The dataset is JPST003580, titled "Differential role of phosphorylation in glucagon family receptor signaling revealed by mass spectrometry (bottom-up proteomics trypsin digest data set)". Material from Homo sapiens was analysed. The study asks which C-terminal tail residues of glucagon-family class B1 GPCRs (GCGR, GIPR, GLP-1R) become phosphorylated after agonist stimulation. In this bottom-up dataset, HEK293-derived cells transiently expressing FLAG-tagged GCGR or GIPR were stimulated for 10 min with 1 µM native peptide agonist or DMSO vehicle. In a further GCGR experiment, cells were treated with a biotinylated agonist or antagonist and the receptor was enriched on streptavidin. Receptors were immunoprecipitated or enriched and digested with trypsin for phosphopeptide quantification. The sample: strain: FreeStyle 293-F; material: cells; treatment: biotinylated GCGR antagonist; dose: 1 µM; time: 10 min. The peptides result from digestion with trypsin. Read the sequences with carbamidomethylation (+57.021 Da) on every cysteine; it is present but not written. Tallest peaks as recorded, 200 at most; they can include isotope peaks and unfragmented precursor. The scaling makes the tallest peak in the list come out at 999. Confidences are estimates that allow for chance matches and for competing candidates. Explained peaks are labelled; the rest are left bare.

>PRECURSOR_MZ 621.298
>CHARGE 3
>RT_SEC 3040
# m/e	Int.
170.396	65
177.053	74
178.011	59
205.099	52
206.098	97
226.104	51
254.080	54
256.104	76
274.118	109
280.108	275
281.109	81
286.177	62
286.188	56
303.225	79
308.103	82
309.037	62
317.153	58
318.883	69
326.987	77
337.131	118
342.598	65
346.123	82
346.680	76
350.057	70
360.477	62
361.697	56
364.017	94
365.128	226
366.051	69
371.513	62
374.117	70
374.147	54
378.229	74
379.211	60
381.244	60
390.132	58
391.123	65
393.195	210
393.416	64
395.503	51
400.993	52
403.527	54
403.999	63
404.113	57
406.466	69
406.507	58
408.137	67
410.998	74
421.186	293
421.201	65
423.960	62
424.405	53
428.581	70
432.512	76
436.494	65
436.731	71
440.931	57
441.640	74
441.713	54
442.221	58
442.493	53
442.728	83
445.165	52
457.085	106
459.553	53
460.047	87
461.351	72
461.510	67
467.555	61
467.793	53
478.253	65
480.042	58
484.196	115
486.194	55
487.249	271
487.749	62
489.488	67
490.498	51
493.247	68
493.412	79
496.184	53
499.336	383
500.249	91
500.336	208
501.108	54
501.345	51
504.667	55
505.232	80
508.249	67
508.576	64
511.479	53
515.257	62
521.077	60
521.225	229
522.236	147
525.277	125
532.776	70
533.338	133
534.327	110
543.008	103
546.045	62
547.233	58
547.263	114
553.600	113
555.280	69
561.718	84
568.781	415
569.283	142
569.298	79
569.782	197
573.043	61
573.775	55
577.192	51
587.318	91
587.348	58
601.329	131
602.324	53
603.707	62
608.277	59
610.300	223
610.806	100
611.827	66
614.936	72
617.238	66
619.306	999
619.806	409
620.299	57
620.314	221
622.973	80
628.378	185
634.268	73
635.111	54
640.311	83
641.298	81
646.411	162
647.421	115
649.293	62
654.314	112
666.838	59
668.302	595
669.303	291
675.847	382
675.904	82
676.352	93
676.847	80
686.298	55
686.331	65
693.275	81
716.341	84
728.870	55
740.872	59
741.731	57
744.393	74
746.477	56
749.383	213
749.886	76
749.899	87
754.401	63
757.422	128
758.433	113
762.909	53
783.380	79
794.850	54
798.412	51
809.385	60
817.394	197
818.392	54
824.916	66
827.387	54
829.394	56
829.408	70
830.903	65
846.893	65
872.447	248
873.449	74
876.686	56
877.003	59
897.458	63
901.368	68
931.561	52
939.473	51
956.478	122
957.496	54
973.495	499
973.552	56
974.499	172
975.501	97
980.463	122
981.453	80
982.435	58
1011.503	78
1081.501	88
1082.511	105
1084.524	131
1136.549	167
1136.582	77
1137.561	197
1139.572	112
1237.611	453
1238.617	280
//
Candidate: unknown
Precursor neutral mass: 1860.872 Da